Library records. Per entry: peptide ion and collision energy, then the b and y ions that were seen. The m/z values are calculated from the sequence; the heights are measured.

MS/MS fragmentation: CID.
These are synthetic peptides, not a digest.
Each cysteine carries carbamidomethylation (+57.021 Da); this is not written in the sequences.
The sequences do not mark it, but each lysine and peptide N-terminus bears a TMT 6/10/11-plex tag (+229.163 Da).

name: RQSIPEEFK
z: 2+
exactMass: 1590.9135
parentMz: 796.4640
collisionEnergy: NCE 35
mz: [376.276, 386.271, 470.774, 514.330, 523.344, 535.296, 601.362, 608.830, 652.387, 714.446, 781.429, 811.499, 878.482, 940.541, 991.566, 1069.584, 1078.598, 1206.657, 1216.652]
y: [20, 18, 2, 4, 52, 5, 8, 4, 40, 45, 10, 1, 100, 35, 9, 41, 12, 15, 14]
ann: ["y1", "b1", "b6 2+", "b2", "y2", "b7 2+", "b3", "b8 2+", "y3", "b4", "y4", "b5", "y5", "b6", "y6", "b7", "y7", "y8", "b8"]

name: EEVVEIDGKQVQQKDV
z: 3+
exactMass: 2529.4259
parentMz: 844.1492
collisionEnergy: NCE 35
mz: [359.213, 488.255, 587.324, 590.371, 686.392, 715.940, 718.430, 729.416, 744.451, 793.445, 801.964, 815.435, 846.488, 858.506, 907.009, 923.028, 928.519, 945.557, 971.038, 972.562, 1022.096, 1043.546, 1073.615, 1086.617, 1100.567, 1487.895]
y: [6, 15, 14, 5, 28, 5, 6, 16, 100, 22, 9, 17, 2, 15, 7, 10, 9, 10, 6, 16, 9, 73, 7, 14, 2, 2]
ann: ["b1", "b2", "b3", "y3", "b4", "y8 2+", "y4", "b9 2+", "y9 2+", "b10 2+", "y10 2+", "b5", "y5", "y11 2+", "b12 2+", "y12 2+", "b6", "y6", "b13 2+", "y13 2+", "y14 2+", "b7", "y7", "y15 2+", "b8", "y9"]

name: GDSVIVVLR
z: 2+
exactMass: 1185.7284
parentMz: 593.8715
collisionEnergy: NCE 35
mz: [175.119, 287.192, 288.203, 300.216, 387.271, 393.266, 402.219, 450.779, 486.340, 489.251, 588.319, 599.424, 698.492, 701.403, 785.524, 800.472, 899.540, 900.551, 1012.624]
y: [19, 6, 5, 1, 8, 2, 94, 8, 9, 18, 18, 7, 12, 87, 100, 98, 83, 38, 48]
ann: ["y1", "b1", "y2", "y5 2+", "y3", "y7 2+", "b2", "y8 2+", "y4", "b3", "b4", "y5", "y6", "b5", "y7", "b6", "b7", "y8", "b8"]

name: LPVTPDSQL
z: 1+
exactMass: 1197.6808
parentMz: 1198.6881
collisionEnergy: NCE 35
mz: [343.254, 440.307, 539.375, 559.272, 640.423, 660.320, 852.503, 856.441, 939.535, 1067.593]
y: [8, 3, 23, 36, 57, 19, 100, 92, 12, 33]
ann: ["b1", "b2", "b3", "y5", "b4", "y6", "b6", "y8", "b7", "b8"]

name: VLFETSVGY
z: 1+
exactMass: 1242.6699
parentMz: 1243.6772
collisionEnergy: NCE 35
mz: [442.323, 589.391, 718.434, 819.481, 906.513, 915.446, 1005.582, 1062.603]
y: [19, 26, 63, 56, 93, 2, 100, 82]
ann: ["b2", "b3", "b4", "b5", "b6", "y8", "b7", "b8"]

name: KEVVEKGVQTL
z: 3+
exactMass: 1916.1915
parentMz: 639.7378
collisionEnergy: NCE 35
mz: [233.150, 294.218, 358.739, 408.273, 457.807, 522.329, 587.428, 700.958, 716.471, 729.468, 779.003, 815.539, 843.032, 874.556, 893.556, 914.608, 1003.599, 1043.650, 1102.667, 1201.735]
y: [4, 7, 82, 61, 32, 54, 18, 36, 7, 43, 100, 14, 75, 21, 4, 7, 18, 7, 18, 11]
ann: ["y2", "b1 2+", "b2 2+", "b3 2+", "b4 2+", "b5 2+", "b1", "b6 2+", "b2", "b7 2+", "b8 2+", "b3", "b9 2+", "y6", "b10 2+", "b4", "y7", "b5", "y8", "y9"]

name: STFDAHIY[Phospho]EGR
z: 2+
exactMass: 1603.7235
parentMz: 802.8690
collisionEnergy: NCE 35
mz: [232.140, 317.202, 361.183, 418.250, 444.724, 501.266, 520.714, 565.318, 604.213, 622.781, 644.772, 680.345, 687.302, 715.813, 717.297, 751.382, 854.356, 888.441, 925.393, 1001.525, 1040.420, 1187.488, 1244.555, 1288.536, 1373.598, 1430.619]
y: [3, 4, 2, 5, 5, 3, 1, 6, 14, 6, 3, 100, 4, 5, 11, 14, 12, 16, 92, 12, 8, 5, 2, 5, 8, 4]
ann: ["y2", "b1", "y3", "b2", "b6 2+", "b7 2+", "y8 2+", "b3", "y4", "b8 2+", "y10 2+", "b4", "b9 2+", "b10 2+", "y5", "b5", "y6", "b6", "y7", "b7", "y8", "y9", "b8", "y10", "b9", "b10"]

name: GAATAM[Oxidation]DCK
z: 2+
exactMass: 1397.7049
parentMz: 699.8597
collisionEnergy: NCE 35
mz: [287.192, 358.229, 376.276, 399.688, 429.266, 485.730, 530.314, 536.306, 556.768, 601.351, 651.333, 748.386, 798.369, 863.413, 869.406, 970.453, 1023.444, 1041.491, 1112.528]
y: [7, 9, 12, 3, 8, 4, 9, 100, 2, 10, 13, 4, 8, 76, 7, 8, 3, 9, 5]
ann: ["b1", "b2", "y1", "y4 2+", "b3", "y6 2+", "b4", "y2", "y8 2+", "b5", "y3", "b6", "y4", "b7", "y5", "y6", "b8", "y7", "y8"]

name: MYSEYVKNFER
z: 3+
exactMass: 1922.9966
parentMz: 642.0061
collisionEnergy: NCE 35
mz: [361.211, 451.230, 461.769, 511.303, 524.274, 565.273, 592.835, 611.306, 657.356, 680.373, 700.872, 737.394, 740.349, 782.404, 810.928, 875.450, 903.412, 922.531, 1002.480, 1021.599]
y: [7, 2, 4, 3, 6, 7, 44, 7, 3, 30, 9, 31, 47, 30, 12, 100, 10, 3, 4, 3]
ann: ["b1", "y3", "y5 2+", "y6 2+", "b2", "y4", "y7 2+", "b3", "y8 2+", "b7 2+", "y9 2+", "b8 2+", "b4", "y10 2+", "b9 2+", "b10 2+", "b5", "y5", "b6", "y6"]

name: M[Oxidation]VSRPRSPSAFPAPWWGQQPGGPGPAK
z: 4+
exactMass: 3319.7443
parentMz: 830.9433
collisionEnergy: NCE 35
mz: [272.686, 349.724, 376.276, 378.234, 447.313, 455.271, 519.301, 544.366, 601.387, 638.340, 698.440, 700.366, 704.880, 719.407, 731.395, 755.461, 762.060, 797.920, 804.746, 812.483, 815.440, 816.460, 856.104, 875.111, 907.462, 909.536, 926.469, 957.006, 982.189, 1037.594, 1050.046, 1078.557, 1142.586, 1175.103, 1206.615, 1222.674, 1283.652, 1312.163, 1389.200]
y: [3, 10, 5, 4, 3, 25, 2, 12, 7, 1, 16, 2, 2, 2, 2, 6, 9, 1, 100, 6, 77, 2, 5, 33, 2, 44, 15, 3, 1, 2, 4, 4, 13, 13, 52, 1, 6, 14, 2]
ann: ["y3 2+", "y5 2+", "y1", "y6 2+", "y2", "y8 2+", "y9 2+", "y3", "y4", "b15 3+", "y5", "b16 3+", "y12 2+", "b4", "b11 2+", "y6", "b18 3+", "y13 2+", "b19 3+", "y7", "b13 2+", "b5", "b21 3+", "b22 3+", "b23 3+", "y8", "b24 3+", "b15 2+", "y26 3+", "y9", "b16 2+", "b17 2+", "b18 2+", "y21 2+", "b19 2+", "y11", "b21 2+", "b22 2+", "b24 2+"]